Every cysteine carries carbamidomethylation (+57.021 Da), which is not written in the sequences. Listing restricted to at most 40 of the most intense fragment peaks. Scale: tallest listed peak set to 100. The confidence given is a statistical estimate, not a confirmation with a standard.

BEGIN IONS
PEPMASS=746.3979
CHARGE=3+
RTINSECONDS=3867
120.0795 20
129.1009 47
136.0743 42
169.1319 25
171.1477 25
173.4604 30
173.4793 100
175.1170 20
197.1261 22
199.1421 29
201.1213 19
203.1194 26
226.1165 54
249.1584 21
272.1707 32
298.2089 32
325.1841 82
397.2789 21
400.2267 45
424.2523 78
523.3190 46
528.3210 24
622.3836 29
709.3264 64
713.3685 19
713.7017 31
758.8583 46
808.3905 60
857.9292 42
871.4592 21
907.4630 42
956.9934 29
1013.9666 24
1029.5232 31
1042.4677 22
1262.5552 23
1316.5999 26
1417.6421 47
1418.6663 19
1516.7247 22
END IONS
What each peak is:
175.1170	y1
400.2267	y4
528.3210	y5
871.4592	y8
1029.5232	y10
1316.5999	y13
1417.6421	y14
709.3264	y14^2
1516.7247	y15
758.8583	y15^2
808.3905	y16^2
857.9292	y17^2
907.4630	y18^2
956.9934	y19^2
713.3685	y21^3
197.1261	b2
325.1841	b3
424.2523	b4
523.3190	b5
622.3836	b6
169.1319	a2
171.1477	int VV-CO
199.1421	int VV
201.1213	int VT
226.1165	int PQ
298.2089	int VVV
397.2789	int VVVV
713.7017	y21^3 isotope
Rank 1: VPQVVVVVTDGDSADDIKGPAR [0.99]
PTMs: none
Formula: C96H161N27O34
Monoisotopic mass: 2236.1699 Da
Error: +0.9 ppm
Intensity explained: 72%
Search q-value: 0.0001
From protein: Collagen alpha-6(VI) chain (H4Q32_017381, A0ABQ8LZM1)
Position in protein: 81-102
Neutral mass: 2236.172 Da

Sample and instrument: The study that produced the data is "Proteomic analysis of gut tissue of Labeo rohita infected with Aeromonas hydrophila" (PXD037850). The material is from Labeo rohita. Peptides were produced with trypsin as the protease. Acquisition: HCD on Orbitrap Fusion.